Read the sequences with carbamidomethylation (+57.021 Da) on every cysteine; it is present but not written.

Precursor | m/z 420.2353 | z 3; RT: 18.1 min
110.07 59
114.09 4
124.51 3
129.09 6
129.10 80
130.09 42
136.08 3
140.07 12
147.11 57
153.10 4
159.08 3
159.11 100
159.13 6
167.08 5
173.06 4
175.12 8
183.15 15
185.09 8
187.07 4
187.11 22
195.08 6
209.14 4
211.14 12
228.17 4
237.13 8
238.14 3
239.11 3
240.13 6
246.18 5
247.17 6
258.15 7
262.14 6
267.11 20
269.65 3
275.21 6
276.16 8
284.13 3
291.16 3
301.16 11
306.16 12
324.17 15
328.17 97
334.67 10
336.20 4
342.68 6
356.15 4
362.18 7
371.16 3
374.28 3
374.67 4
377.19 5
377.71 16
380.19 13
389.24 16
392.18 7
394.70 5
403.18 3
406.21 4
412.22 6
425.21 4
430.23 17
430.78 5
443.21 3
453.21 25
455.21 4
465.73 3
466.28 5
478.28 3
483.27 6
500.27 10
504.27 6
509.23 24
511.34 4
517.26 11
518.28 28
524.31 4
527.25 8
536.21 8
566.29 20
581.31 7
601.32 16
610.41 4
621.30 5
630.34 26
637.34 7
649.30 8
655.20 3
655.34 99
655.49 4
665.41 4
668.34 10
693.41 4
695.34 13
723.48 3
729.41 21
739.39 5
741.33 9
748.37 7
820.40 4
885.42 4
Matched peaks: [(147.11, "y1 +K"), (275.21, "y2 +K"), (374.28, "y3 +V"), (511.34, "y4 +H"), (610.41, "y5 +V"), (723.48, "y6 +L"), (430.78, "y7++ +H"), (536.21, "b5"), (649.30, "b6 +L"), (748.37, "b7 +V"), (885.42, "b8 +H"), (443.21, "b8++"), (129.10, "y1-H2O"), (130.09, "y1-NH3"), (195.08, "b2-H2O"), (185.09, "a2"), (621.30, "a6"), (110.07, "imm(H)")]
Likeliest peptide: (-18.01)-ETGEHLVHVKK, probability 65%

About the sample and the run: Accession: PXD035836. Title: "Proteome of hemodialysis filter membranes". Taxon: Homo sapiens. Sample details: material: hemodialysis membrane eluate; clinical group: end stage renal disease; treatment: hemodialysis; extract: chaotropic buffer elution; time: day 5; method: Orbitrap Exploris 480 with FAIMS. The proteins underwent trypsin digestion. The experiment used HCD for fragmentation.